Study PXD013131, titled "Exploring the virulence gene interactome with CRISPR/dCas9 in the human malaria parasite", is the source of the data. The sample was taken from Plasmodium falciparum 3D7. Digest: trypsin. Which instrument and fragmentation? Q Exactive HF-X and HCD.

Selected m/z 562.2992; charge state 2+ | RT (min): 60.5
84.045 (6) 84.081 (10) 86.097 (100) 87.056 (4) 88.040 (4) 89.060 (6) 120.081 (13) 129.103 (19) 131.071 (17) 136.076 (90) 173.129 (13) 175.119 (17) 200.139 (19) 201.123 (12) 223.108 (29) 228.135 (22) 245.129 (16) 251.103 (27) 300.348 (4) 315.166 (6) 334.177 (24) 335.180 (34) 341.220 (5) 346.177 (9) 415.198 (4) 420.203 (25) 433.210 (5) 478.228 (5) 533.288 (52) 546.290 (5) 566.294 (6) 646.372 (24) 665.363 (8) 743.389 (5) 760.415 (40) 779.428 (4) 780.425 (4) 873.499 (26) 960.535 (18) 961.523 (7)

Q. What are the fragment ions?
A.
y1	175.119
y3	420.203
y4	533.288
y5	646.372
y6	760.415
y7	873.499
y8	960.535
b2	251.103
b4	478.228
y6-NH3	743.389
b3-H2O	346.177
a2	223.108
int. SL-CO	173.129
int. LN-CO	200.139
int. SL	201.123
int. LN	228.135
int. SLN	315.166
int. LNI	341.220
imm L/I	86.097
imm N	87.056
imm Y	136.076

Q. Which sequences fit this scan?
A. YSLNIIMNR, 99%